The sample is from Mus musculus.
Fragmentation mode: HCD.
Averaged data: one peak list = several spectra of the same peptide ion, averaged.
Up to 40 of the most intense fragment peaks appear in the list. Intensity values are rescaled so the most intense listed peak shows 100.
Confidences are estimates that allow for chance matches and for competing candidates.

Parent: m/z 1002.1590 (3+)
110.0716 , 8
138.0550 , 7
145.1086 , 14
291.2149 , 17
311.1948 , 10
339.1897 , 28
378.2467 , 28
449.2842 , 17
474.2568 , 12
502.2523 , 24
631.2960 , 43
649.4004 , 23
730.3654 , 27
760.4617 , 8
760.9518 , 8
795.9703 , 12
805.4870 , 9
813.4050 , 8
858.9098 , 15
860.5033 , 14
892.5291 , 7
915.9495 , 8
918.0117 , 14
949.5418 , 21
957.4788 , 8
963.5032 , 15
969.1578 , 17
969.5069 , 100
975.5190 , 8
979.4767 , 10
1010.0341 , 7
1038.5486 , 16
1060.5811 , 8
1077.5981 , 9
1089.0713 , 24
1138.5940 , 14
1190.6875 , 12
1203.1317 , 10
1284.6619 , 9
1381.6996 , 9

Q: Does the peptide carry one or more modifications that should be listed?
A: Yes. Modification(s): an iTRAQ 4-plex tag on the N-terminus, phosphorylation on S8, an iTRAQ 4-plex tag on K14 and an iTRAQ 4-plex tag on K25.

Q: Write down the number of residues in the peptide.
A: The peptide has 25 residues.

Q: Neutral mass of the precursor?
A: Computed: 3003.455 Da. Method: (m/z − 1.00728) × 3.

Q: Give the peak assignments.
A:
mz,ion
110.07,imm H
145.11,cleaved tag
291.21,y1
311.19,a2
339.19,b2
378.25,y2
449.28,y3
474.26,a3
502.25,b3
631.30,b4
649.40,y5
730.37,b5
760.46,y13(2+)
760.95,y13(2+) 13C
795.97,y14(2+)
805.49,y7
813.41,b6-H2O
858.91,b14-H3PO4(2+)
860.50,y15(2+)
892.53,y8
918.01,y16(2+)
949.54,y9
969.51,parent-H3PO4(3+)
975.52,y17(2+)
979.48,b16-H3PO4(2+)
1010.03,y18-H3PO4(2+)
1038.55,y19-H3PO4(2+)
1060.58,y10-NH3
1077.60,y10
1089.07,y20-H3PO4(2+)
1138.59,y21-H3PO4(2+)
1190.69,y11
1203.13,y22-H3PO4(2+)
1284.66,y23-H3PO4(2+)

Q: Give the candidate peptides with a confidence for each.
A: {"(+144.10)-GHYEVTGS(+79.97)DDEAGK(+144.10)LQGSGVSLASK(+144.10)": 0.90, "(+144.10)-GHYEVT(+79.97)GSDDEAGK(+144.10)LQGSGVSLASK(+144.10)": 0.05}

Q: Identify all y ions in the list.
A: y1, y2, y3, y5, y7, y8, y9, y10, y11, y13, y14, y15, y16 and y17.

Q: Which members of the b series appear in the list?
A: b2, b3, b4 and b5.

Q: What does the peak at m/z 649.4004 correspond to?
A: The ion y5 accounts for m/z 649.4004: the last 5 residues (SLASK), charge 1+.